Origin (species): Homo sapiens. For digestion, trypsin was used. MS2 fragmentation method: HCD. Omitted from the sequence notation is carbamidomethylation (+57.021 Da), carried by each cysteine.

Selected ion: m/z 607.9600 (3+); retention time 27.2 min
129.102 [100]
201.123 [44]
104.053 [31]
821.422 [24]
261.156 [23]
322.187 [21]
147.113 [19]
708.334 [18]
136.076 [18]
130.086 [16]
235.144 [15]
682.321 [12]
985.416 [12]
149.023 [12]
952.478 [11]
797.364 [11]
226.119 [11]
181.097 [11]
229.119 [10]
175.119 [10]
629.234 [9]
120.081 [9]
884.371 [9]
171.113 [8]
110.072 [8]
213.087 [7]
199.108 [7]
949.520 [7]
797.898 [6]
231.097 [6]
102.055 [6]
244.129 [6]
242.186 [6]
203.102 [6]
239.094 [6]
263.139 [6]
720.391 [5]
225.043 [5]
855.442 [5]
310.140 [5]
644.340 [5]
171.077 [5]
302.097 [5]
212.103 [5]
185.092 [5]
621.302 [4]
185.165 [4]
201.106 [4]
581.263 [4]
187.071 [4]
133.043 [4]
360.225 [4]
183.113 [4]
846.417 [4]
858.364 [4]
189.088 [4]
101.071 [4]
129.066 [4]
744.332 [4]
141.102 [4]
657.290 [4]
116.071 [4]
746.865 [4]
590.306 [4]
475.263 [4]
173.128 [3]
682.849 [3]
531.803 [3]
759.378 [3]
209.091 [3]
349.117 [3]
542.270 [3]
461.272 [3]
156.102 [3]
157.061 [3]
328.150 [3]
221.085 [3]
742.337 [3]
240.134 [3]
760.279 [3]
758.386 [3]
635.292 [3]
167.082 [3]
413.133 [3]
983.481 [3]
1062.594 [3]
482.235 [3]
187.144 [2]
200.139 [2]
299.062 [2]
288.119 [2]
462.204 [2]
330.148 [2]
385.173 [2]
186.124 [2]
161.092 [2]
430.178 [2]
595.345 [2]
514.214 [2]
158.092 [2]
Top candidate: MPTEGEDLKLSCTVNK [0.99]
Mods: only the fixed ones
Calculated mass: 1820.8648 Da
Bond coverage: 10 of 15
Measured neutral mass: 1820.858 Da
Fragment annotation:
| m/z | ion |
|---|---|
| 102.055 | Imm-E |
| 104.053 | Imm-M |
| 129.102 | y1-H2O |
| 130.086 | y1-NH3 |
| 133.043 | Imm-C(cam) |
| 147.113 | y1 |
| 201.106 | a2 |
| 244.129 | y2-NH3 |
| 261.156 | y2 |
| 288.119 | internal TEG |
| 302.097 | internal GED |
| 310.140 | internal PTE-H2O |
| 328.150 | internal PTE |
| 330.148 | b3 |
| 349.117 | internal SCT |
| 360.225 | y3 |
| 385.173 | internal PTEG |
| 461.272 | y4 |
| 462.204 | internal LSCT |
| 475.263 | y8^2 |
| 514.214 | internal PTEGE |
| 531.803 | y9^2 |
| 621.302 | y5 |
| 708.334 | y6 |
| 746.865 | y13^2 |
| 760.279 | b7 |
| 821.422 | y7 |
| 949.520 | y8 |
| 1062.594 | y9 |